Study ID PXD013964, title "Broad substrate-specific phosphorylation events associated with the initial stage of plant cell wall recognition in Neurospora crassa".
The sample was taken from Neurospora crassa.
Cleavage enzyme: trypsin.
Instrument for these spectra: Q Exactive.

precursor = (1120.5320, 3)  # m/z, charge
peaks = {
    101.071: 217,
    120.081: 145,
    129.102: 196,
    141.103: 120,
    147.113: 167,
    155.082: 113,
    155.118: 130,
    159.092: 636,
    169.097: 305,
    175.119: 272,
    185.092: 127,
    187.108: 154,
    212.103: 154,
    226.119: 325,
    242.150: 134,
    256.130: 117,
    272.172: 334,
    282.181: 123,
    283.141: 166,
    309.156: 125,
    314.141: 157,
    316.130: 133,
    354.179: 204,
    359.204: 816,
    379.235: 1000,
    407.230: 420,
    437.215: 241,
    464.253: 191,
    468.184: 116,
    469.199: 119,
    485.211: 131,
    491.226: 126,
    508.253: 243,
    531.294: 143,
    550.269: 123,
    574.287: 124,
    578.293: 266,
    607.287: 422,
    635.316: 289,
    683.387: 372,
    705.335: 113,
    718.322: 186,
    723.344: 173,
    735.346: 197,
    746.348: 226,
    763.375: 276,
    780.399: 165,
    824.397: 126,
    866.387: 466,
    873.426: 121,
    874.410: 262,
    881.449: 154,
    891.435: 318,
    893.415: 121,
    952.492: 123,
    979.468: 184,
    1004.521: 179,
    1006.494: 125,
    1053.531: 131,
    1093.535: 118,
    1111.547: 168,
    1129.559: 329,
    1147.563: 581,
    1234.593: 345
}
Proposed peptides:
#1 [Gln->pyro-Glu]-QLS[Phospho]IGNGQQIPGPGQASQTSLSPAIMQGGSQMK: highly likely
Precursor error: +1.6 ppm
Matched intensity: 46%
Backbone bonds with an ion: 9 of 32
Neutral mass: 3358.574 Da
Stretches of unproven order: Q1-I10, P11-L21, P23-A24, G29-M32
Annotation:
101.07 imm(Q)
129.10 y1-H2O
147.11 y1
212.10 GPG internal
256.13 SPA internal
282.18 PAI internal
283.14 PGQ internal
309.16 PGPG internal
354.18 PGQA internal
407.23 b4-H3PO4
437.22 PGPGQ internal
464.25 b5-H3PO4
508.25 PGPGQA internal
550.27 y5
574.29 y11++
578.29 b6-H3PO4
607.29 y6
635.32 b7-H3PO4
718.32 y7-NH3
735.35 y7
763.38 b8-H3PO4
866.39 y8
891.44 b9-H3PO4
979.47 y9
1004.52 b10-H3PO4
1129.56 y23++
1147.56 y11
1234.59 y12